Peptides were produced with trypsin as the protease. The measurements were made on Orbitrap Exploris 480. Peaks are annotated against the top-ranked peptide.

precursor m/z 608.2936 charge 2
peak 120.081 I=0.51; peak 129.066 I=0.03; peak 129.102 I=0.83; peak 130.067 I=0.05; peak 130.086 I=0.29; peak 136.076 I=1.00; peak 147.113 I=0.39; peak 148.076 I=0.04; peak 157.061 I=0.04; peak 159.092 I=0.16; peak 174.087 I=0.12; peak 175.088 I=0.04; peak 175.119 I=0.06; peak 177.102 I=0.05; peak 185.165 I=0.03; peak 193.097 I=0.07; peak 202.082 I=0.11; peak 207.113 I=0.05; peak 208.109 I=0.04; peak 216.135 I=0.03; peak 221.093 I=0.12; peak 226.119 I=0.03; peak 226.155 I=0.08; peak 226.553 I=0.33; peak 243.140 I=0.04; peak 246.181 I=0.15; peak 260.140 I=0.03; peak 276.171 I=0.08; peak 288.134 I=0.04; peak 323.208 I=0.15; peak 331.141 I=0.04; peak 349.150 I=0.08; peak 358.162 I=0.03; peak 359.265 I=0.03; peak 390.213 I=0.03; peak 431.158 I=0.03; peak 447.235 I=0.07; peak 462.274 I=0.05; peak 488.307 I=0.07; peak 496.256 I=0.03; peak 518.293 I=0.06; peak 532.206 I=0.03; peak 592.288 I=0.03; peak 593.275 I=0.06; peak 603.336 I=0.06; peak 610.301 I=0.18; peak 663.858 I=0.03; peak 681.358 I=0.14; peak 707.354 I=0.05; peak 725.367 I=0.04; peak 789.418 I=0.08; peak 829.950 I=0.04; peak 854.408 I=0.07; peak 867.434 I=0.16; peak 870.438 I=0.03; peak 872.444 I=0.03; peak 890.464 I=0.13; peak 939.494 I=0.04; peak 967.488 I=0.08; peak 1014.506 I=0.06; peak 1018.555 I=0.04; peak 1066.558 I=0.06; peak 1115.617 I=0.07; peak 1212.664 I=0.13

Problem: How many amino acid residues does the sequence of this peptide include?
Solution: It has 10 residues.

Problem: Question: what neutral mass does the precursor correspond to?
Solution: Take the m/z, subtract 1.00728, multiply what remains by 2, and you get 1214.573 Da.

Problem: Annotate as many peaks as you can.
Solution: 147.113: y1+ +K, 246.181: y2+ +V, 518.293: y5+ +NSA, 681.358: y6+ +Y, 867.434: y7+ +W, 1014.506: y8+ +F, 202.082: b2+ +NS, 349.150: b3+ +F, 129.102: y1-H2O+, 130.086: y1-NH3+, 331.141: b3-H2O+, 174.087: a2+, 120.081: F immonium, 136.076: Y immonium, 159.092: W immonium

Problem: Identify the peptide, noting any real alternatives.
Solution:
1) NSFWYNSAVK (0.99)

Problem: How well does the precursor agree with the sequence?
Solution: The m/z calculates to 608.2933, so the error is +0.5 ppm.

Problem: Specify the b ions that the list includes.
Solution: b2 and b3.

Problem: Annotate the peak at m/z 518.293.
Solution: Assignment for m/z 518.293: y5+, i.e. the last 5 residues (NSAVK), charge 1+.